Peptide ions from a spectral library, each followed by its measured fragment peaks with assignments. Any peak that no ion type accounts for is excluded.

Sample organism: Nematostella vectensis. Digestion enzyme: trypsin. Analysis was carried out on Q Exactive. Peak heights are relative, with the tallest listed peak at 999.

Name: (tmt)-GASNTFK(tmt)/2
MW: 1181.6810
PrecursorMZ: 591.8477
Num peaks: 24
120.08 62 imm. F
230.17 999 whole tag
259.20 53 a1
287.19 148 b1
330.23 130 a2
358.23 176 b2
376.27 357 y1
417.26 37 a3
445.26 103 b3
523.34 184 y2
531.31 46 a4
559.30 194 b4
606.38 19 y3-H2O
624.39 136 y3
632.35 120 a5
642.34 23 b5-H2O
660.35 199 b5
721.41 29 y4-NH3
738.43 97 y4
779.42 83 a6
789.41 33 b6-H2O
807.41 140 b6
825.46 118 y5
896.50 81 y6
ID confidence: 0.99

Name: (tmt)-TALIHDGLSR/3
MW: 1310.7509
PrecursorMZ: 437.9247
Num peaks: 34
110.07 999 imm. H
112.09 38 imm. R-NH3
158.09 59 y1-NH3
175.12 139 y1
225.10 12 internal HD-CO
230.17 51 whole tag
245.12 80 y2-NH3
251.15 18 internal IH
253.09 83 internal HD
258.14 14 internal GLS
262.15 25 y2
286.14 14 internal DGL
310.11 13 internal HDG
331.22 63 b1
374.26 38 a2
375.23 14 y3
402.25 375 b2
414.24 18 y4-H2O
423.20 16 internal IHDG
432.25 354 y4
487.34 97 a3
515.34 610 b3
529.27 19 y5-H2O
530.25 20 y5-NH3
547.28 323 y5
600.43 42 a4
628.42 225 b4
666.33 14 y6-H2O
667.31 11 y6-NH3
684.34 339 y6
765.48 18 b5
797.42 23 y7
880.51 32 b6
937.53 32 b7
ID confidence: 0.99

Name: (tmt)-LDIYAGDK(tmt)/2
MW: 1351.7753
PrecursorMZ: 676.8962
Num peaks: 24
136.08 59 imm. Y
230.17 999 whole tag
315.26 176 a1
343.25 221 b1
359.25 13 y1-NH3
376.27 733 y1
430.28 20 a2
458.28 932 b2
473.29 12 y2-H2O
491.30 62 y2
543.37 80 a3
548.32 227 y3
571.36 265 b3
619.36 263 y4
667.89 47 precursor-H2O²⁺
706.43 67 a4
734.43 281 b4
777.47 31 a5
782.42 304 y5
805.46 175 b5
862.48 64 b6
895.50 287 y6
977.51 309 b7
1010.53 226 y7
ID confidence: 0.99